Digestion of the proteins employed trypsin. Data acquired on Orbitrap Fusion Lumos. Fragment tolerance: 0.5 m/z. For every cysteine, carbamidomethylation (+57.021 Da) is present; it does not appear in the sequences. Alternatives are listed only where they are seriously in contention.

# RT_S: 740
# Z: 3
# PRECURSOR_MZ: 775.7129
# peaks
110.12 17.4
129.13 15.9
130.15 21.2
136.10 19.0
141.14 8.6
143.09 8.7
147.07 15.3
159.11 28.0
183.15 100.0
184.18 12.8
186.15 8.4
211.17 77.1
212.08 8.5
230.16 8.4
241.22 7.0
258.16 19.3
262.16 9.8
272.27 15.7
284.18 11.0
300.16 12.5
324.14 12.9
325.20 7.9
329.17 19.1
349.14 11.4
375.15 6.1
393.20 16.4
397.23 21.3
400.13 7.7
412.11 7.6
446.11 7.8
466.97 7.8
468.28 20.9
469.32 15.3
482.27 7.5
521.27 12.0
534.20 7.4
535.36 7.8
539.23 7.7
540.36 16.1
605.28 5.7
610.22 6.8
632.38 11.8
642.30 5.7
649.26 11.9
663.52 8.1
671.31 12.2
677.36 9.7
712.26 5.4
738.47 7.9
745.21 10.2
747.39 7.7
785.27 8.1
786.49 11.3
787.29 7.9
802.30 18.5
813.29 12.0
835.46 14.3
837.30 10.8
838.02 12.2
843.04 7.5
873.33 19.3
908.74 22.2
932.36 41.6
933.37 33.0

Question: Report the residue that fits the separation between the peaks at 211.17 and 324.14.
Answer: A difference of 112.97 is observed; it matches leucine or isoleucine (L/I), residue mass 113.08.

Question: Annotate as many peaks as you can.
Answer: imm(H) at 110.12 | y1-H2O at 129.13 | imm(Y) at 136.10 | y1 at 147.07 | imm(W) at 159.11 | a2 at 183.15 | b2 at 211.17 | y2 at 262.16 | b3 at 324.14 | y3-H2O at 375.15 | y3 at 393.20 | a4 at 482.27 | y4 at 521.27 | y8 2+ at 535.36 | y5 at 649.26 | y11 2+ at 663.52 | y13 2+ at 802.30 | y6 at 835.46 | y14 2+ or b8 at 837.30 | y16 2+ at 908.74 | y7 at 932.36

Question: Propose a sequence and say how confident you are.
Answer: IPIWAAANYANAHPWQQMDK
Assignment confidence: 99%

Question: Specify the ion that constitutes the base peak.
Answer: The peak at m/z 183.15 is assigned to a2, which represents the first 2 residues (IP), charge 1+, minus CO.

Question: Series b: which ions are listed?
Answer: b2 and b3.

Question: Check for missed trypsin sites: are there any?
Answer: No missed sites.